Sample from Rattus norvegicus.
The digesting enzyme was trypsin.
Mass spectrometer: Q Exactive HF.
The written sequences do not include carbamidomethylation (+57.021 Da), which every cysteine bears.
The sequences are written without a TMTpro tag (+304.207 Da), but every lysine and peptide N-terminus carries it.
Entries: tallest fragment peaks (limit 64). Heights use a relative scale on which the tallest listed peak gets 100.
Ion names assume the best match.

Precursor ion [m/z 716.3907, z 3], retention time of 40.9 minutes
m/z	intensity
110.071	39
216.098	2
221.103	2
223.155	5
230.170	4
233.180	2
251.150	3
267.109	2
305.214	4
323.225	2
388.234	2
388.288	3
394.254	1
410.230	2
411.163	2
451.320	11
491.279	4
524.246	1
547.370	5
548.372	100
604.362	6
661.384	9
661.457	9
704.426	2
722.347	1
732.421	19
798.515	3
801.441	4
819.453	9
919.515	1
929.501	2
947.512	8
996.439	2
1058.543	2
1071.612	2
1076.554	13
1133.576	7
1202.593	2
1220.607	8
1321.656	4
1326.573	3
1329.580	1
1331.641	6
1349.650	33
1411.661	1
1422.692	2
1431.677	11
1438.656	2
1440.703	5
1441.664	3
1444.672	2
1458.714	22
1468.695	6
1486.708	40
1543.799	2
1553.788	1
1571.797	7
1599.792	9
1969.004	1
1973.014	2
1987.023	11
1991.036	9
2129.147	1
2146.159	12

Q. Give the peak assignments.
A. 110.071 [imm. H] | 216.098 [int. SQ] | 223.155 [int. HI-CO] | 251.150 [int. HI] | 267.109 [int. EH] | 305.214 [tag ion] | 411.163 [int. GSEH] | 451.320 [y1] | 491.279 [b2] | 548.372 [y2] | 604.362 [b3] | 661.384 [b4] | 661.457 [y3] | 704.426 [a5] | 732.421 [b5] | 798.515 [y4] | 801.441 [b6-H2O] | 819.453 [b6] | 919.515 [a7] | 929.501 [b7-H2O] | 947.512 [b7] | 1058.543 [b8-H2O] | 1071.612 [y7] | 1076.554 [b8] | 1133.576 [b9] | 1202.593 [b10-H2O] | 1220.607 [b10] | 1321.656 [a11] | 1331.641 [b11-H2O] | 1349.650 [b11] | 1458.714 [a12] | 1468.695 [b12-H2O] | 1486.708 [b12] | 1543.799 [y12] | 1571.797 [a13] | 1599.792 [b13]

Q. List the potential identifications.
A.
#1 GELGASQEGSEHIPK: 0.99

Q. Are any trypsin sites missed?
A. No site was missed.

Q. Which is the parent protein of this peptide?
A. Sorbin and SH3 domain containing 1 (Sorbs1, A0ABK0LDC1), residues 723 to 737.

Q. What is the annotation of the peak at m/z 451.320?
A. m/z 451.320 is labelled y1, which refers to the last residue (K), charge 1+.